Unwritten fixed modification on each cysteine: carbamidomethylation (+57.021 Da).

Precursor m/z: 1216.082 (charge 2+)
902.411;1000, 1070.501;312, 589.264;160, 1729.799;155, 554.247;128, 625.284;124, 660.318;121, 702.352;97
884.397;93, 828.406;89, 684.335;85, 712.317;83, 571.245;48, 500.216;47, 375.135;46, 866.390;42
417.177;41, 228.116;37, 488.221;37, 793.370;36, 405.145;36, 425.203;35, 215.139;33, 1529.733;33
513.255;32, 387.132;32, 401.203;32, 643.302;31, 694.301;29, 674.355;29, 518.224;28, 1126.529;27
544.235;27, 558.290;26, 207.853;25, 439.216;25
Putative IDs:
#1 GMDTLALPMVANFPAPPTEEASTA (0.90)
Modifications: none
Calculated mass: 2430.1447 Da
Backbone bonds with an ion: 6 of 23
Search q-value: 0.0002
Protein: Soluble lytic murein transglycosylase SdpA (sdpA, A0A0H3C7P1)
Protein positions: 279-302
Taxon: Caulobacter vibrioides
Order not shown by the fragments: G1-T4, P8-F13, P14-A15, P16-A24
Assignments:
215.139: internal TL
387.132: b4-H2O
401.203: internal DTLA
405.145: b4
425.203: internal PPTE
500.216: b5-H2O
518.224: b5
554.247: internal PPTEE
571.245: b6-H2O
589.264: b6
625.284: internal PPTEEA
660.318: internal PMVANF
674.355: a7
684.335: b7-H2O
702.352: b7
884.397: y9-H2O
902.411: y9
1070.501: y11
1529.733: b15
1729.799: y17

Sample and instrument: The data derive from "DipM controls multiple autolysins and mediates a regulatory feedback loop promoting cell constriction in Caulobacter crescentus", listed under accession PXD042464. Sampled organism(s): Caulobacter vibrioides. Recorded for this sample: strain: NA1000 derivative; material: cells; extract: anti-FLAG co-immunoprecipitation after formaldehyde crosslinking. Digestion of the proteins employed trypsin. Instrument and fragmentation method: Q Exactive Plus, HCD.